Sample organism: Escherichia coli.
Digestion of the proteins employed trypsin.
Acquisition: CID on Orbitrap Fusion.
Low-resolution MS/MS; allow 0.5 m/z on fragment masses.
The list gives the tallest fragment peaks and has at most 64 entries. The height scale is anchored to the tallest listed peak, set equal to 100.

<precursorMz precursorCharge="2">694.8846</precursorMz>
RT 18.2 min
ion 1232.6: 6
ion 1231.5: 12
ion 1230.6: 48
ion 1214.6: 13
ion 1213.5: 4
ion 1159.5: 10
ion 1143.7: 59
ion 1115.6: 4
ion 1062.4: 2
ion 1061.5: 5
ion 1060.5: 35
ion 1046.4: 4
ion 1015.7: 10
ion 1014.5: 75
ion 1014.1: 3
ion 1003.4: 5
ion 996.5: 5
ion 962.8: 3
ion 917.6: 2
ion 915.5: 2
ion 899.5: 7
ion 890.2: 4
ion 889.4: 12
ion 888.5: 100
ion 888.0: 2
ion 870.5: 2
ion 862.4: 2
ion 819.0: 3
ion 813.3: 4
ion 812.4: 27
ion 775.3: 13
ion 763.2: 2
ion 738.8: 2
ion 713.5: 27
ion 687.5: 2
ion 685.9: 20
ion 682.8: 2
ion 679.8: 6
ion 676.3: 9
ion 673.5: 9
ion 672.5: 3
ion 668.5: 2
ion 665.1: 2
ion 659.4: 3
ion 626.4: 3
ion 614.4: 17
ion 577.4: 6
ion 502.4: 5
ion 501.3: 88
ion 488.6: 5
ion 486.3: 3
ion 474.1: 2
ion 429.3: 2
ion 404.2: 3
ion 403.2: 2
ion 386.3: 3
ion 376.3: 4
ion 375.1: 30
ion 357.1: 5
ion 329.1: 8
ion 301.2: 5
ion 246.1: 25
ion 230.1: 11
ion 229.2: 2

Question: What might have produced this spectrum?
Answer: (tmt)-VGDIVVSDEAR
Reliability: high

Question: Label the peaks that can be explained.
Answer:
| m/z | ion |
|---|---|
| 229.2 | y2-NH3 |
| 246.1 | y2 |
| 301.2 | a1 |
| 329.1 | b1 |
| 357.1 | y3-H2O |
| 375.1 | y3 |
| 376.3 | y3 iso1 |
| 386.3 | b2 |
| 501.3 | b3 |
| 577.4 | y5 |
| 614.4 | b4 |
| 676.3 | y6 |
| 685.9 | prec-H2O 2+ |
| 713.5 | b5 |
| 775.3 | y7 |
| 812.4 | b6 |
| 813.3 | b6 iso1 |
| 870.5 | y8-H2O |
| 888.5 | y8 |
| 889.4 | y8 iso1 |
| 899.5 | b7 |
| 996.5 | b8-H2O |
| 1014.5 | b8 |
| 1015.7 | b8 iso1 |
| 1060.5 | y10 |
| 1061.5 | y10 iso1 |
| 1115.6 | a9 |
| 1143.7 | b9 |
| 1214.6 | b10 |

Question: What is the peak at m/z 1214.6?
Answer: Ion b10 is the peak at m/z 1214.6: the first 10 residues (VGDIVVSDEA), charge 1+.